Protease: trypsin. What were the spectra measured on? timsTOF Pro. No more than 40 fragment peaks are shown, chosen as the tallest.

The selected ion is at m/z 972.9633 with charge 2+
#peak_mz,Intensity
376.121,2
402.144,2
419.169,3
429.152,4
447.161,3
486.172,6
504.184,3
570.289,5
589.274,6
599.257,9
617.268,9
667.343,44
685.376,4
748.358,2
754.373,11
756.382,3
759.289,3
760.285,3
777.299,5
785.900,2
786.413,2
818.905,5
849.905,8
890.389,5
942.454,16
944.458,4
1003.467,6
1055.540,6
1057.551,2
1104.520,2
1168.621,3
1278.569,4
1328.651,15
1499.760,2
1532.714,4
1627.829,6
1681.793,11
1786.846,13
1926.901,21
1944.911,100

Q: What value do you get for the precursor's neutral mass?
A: The expression (m/z − 1.00728) × 2 evaluates to 1943.912 Da.

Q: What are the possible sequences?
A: GTC[+57.0215]GAGLC[+57.0215]LLTSSPPYYK 99%

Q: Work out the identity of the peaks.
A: {"precursor": 1944.91, "y5": 667.34, "y8": 942.45, "y11": 1328.65, "y16": 1786.85, "y6": 754.37, "b7-H2O": 599.26, "b7": 617.27, "b6-H2O": 486.17, "a7": 589.27, "b10": 1003.47, "y9": 1055.54, "b8": 777.30, "y4": 570.29, "b9": 890.39, "b5-H2O": 429.15, "y17++": 944.46, "b13": 1278.57, "y10": 1168.62, "b6": 504.18, "b5": 447.16, "b8-H2O": 759.29, "a5": 419.17, "b11": 1104.52}

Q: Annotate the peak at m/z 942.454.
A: The peak at m/z 942.454 comes from y8, that is, the last 8 residues (TSSPPYYK), charge 1+.

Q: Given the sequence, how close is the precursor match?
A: By calculation the m/z is 972.9633, which means an error of 0.0 ppm.